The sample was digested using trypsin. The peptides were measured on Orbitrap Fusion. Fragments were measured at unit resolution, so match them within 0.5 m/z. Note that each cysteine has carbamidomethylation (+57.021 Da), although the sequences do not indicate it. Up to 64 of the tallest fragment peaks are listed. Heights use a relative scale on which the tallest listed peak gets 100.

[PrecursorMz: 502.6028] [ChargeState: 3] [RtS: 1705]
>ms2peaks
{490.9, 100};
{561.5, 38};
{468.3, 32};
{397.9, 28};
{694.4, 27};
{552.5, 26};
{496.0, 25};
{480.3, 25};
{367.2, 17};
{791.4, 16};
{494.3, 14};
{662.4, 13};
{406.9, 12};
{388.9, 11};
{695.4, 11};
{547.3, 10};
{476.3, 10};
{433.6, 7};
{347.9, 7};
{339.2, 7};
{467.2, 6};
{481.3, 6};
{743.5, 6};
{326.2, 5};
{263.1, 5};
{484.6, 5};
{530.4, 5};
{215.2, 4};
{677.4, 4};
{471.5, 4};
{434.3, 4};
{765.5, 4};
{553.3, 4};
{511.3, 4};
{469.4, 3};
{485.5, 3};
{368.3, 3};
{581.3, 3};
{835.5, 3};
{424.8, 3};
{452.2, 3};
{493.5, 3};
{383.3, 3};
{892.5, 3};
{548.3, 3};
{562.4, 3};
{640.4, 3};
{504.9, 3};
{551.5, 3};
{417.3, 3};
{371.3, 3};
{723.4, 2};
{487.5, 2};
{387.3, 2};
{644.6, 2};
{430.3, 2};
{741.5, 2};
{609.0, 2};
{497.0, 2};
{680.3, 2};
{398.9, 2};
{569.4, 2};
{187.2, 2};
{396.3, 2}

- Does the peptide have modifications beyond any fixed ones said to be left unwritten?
  No, nothing to report.

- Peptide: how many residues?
  The peptide is 15 residues long.

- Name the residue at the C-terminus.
  The residue is lysine (K).

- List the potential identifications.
  EAALIAATAFNTNAK
Probability correct: 0.99

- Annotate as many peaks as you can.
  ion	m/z
y5+	547.3
y6+	694.4
y7+	765.5
y7++	383.3
y10++	504.9
y11++	561.5
b6+	569.4
b7+	640.4
b8+	741.5
b9++	406.9
y10-H2O++	496.0
y11-H2O++	552.5
b4-H2O+	367.2
b9-H2O++	397.9
b10++ or b5-H2O+	480.3
b4-H2O+ iso1	368.3
y5+ iso1	548.3
y6+ iso1	695.4